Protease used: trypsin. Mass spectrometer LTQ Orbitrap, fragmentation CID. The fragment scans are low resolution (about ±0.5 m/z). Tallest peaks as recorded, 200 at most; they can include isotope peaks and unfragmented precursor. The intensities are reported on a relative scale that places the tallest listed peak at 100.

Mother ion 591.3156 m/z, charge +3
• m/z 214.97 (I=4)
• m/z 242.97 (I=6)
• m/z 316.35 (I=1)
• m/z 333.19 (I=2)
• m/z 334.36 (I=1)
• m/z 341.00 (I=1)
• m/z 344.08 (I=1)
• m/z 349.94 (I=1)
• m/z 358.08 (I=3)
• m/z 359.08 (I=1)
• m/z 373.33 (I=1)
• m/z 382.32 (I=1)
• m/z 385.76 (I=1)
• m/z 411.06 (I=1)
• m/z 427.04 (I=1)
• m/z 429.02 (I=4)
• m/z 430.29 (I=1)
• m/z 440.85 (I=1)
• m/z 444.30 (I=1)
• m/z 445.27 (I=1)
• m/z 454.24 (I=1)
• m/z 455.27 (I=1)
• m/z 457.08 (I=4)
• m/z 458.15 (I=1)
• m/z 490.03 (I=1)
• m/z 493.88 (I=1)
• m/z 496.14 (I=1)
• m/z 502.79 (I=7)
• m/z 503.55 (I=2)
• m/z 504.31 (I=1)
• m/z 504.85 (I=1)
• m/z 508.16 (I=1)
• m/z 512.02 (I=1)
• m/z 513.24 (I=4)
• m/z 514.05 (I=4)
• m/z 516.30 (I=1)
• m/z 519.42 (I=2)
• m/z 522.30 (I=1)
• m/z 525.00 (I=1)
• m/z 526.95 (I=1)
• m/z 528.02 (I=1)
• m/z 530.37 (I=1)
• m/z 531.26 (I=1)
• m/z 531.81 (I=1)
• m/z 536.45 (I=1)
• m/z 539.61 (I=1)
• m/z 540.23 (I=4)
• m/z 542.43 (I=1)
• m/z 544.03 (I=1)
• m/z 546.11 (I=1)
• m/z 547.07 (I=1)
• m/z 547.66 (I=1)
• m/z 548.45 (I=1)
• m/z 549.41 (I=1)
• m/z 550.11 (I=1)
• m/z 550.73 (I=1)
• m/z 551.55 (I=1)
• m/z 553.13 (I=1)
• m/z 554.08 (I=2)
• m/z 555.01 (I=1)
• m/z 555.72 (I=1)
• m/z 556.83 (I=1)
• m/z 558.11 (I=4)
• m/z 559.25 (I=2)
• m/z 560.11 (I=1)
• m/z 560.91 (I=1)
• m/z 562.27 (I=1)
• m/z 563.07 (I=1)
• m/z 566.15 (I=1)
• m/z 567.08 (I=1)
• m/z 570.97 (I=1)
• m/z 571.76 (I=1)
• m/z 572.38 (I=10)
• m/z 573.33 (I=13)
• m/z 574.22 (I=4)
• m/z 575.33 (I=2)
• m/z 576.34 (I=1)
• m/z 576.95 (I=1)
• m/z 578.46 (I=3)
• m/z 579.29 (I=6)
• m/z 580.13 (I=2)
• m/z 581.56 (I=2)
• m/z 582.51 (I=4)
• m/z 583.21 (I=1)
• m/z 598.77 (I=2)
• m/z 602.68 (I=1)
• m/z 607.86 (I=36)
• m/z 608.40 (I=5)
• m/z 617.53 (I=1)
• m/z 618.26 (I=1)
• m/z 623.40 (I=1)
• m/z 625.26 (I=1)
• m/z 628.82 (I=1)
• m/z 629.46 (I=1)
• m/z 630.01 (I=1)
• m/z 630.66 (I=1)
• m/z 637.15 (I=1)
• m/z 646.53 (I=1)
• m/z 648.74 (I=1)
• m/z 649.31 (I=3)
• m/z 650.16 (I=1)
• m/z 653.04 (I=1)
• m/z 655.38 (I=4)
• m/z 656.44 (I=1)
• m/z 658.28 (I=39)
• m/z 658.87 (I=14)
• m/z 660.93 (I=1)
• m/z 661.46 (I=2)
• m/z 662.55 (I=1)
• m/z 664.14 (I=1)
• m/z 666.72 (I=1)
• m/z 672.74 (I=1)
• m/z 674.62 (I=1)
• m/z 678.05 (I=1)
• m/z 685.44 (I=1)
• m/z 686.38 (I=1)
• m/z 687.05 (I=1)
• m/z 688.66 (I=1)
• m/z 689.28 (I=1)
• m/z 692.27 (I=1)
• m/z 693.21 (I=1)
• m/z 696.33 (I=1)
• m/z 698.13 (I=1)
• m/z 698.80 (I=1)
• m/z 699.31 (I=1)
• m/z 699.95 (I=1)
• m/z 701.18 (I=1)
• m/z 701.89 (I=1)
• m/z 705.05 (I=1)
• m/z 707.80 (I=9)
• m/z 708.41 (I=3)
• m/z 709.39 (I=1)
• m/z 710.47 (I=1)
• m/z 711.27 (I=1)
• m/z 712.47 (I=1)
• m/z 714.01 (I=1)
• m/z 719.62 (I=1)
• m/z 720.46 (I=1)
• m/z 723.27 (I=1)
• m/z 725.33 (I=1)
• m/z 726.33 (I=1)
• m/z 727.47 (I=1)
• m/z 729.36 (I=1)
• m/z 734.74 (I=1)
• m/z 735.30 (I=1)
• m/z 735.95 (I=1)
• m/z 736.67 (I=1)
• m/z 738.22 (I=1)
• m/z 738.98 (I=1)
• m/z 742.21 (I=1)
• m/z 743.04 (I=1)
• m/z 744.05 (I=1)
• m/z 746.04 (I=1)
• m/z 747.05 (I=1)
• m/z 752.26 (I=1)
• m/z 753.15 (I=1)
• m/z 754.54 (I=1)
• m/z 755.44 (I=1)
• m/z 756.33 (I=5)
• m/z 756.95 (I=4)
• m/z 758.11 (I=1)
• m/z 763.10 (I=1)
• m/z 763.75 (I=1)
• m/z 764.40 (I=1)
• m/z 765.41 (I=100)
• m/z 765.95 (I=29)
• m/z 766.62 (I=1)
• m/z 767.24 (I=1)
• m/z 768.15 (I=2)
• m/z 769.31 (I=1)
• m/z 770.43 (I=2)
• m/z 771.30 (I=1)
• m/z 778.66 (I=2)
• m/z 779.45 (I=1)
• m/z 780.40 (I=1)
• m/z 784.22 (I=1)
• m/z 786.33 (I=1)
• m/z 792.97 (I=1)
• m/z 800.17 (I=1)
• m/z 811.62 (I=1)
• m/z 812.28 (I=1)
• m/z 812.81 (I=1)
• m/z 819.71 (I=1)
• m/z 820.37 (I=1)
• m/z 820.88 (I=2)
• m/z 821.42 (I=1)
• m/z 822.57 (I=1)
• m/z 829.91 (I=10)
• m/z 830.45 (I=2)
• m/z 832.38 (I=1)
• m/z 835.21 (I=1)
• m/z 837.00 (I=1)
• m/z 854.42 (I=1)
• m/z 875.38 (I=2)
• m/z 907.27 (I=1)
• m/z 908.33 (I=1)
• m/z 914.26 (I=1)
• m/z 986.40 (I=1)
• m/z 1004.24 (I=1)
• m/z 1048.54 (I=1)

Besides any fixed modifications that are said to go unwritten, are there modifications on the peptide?
None.

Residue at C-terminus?
K, lysine.

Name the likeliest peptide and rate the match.
IEDVTPIPHDGTRPPK
Estimated probability: 99%

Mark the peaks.
765.41 (y14++) | 658.28 (y12++) | 607.86 (y11++) | 829.91 (y15++) | 707.80 (y13++) | 502.79 (y9++) | 242.97 (b2+) | 214.97 (a2+) | 558.11 (b5+) | 457.08 (b4+) | 540.23 (b5-H2O+) | 358.08 (b3+) | 649.31 (y12-H2O++) | 820.88 (y15-H2O++) | 768.15 (b7+) | 559.25 (b5+ isotope) | 458.15 (b4+ isotope) | 359.08 (b3+ isotope) | 769.31 (b7+ isotope)

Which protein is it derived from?
Small ribosomal subunit protein uS11 (rps11, Q9HQJ5, Halobacterium salinarum), residues 108 to 123.

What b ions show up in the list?
b2, b3, b4, b5 and b7.